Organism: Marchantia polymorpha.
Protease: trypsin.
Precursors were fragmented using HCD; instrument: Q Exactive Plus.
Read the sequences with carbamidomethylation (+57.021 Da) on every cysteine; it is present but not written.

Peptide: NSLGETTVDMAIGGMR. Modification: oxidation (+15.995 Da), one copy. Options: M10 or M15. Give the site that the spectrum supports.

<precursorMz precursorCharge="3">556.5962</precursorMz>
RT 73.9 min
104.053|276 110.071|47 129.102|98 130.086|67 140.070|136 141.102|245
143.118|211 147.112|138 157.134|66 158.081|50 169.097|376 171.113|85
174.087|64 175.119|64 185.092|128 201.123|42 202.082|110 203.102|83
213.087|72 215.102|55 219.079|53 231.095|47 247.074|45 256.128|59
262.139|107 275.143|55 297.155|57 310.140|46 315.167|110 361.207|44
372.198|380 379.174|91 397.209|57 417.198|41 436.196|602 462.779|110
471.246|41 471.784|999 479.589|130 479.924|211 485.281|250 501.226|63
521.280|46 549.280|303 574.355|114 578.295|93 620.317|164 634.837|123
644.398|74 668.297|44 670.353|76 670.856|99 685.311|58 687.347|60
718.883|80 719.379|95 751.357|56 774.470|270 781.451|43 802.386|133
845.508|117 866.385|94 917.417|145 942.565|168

The modification is on M15: NSLGETTVDMAIGGM[Oxidation]R. M15 accounts for y4 at 436.196, y5 at 549.280 and y6 at 620.317, which M10 cannot do.

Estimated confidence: very strong, 99%
Fragment annotation:
175.119,y1
379.174,y3
436.196,y4
549.280,y5
275.143,y5(2+)
620.317,y6
751.357,y7
866.385,y8
202.082,b2
315.167,b3
501.226,b5
802.386,b8
917.417,b9
372.198,y4-CH4SO
485.281,y5-CH4SO
668.297,y13-H2O(2+)
297.155,b3-H2O
685.311,b7-H2O
174.087,a2
417.198,int. TTVD
104.053,M immonium